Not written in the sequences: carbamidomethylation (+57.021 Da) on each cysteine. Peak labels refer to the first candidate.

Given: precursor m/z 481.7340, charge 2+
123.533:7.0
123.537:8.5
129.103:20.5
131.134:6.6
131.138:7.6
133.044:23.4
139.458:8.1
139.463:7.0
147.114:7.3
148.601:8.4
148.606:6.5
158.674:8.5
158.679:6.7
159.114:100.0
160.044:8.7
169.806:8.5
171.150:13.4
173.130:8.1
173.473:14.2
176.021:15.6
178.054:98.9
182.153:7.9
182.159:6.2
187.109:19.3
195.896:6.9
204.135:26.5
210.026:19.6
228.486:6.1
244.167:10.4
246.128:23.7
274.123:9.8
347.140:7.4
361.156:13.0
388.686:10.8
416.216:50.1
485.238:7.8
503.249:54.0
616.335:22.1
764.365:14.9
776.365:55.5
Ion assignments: y1-H2O = 129.103, imm C(cam) = 133.044, y1 = 147.114, a2 = 159.114, b2 = 187.109, y2 = 204.135, internal CL-CO = 246.128, internal CL = 274.123, b3 = 347.140, internal CLS = 361.156, y7++ = 388.686, y4 = 416.216, y5-H2O = 485.238, y5 = 503.249, y6 = 616.335, y7 = 776.365
Best candidate: SVCLSPDGK [high]
Mods: only the fixed ones | Molecular formula: C39H67N11O15S | Precursor mass error: -0.5 ppm | Backbone bonds with an ion: 6 of 8 | Precursor neutral mass: 961.453 Da | Peptide ends: one end was not made by the enzyme

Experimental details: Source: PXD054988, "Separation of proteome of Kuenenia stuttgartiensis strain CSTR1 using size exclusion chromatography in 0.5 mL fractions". Source species: Candidatus Kuenenia stuttgartensis. Conditions of this sample: run type: fraction series; strain: CSTR1; material: cell extract; extract: size exclusion fraction F18 (0.5 mL); fraction: F18. Protease: trypsin. Recorded with HCD fragmentation (instrument: Orbitrap Fusion).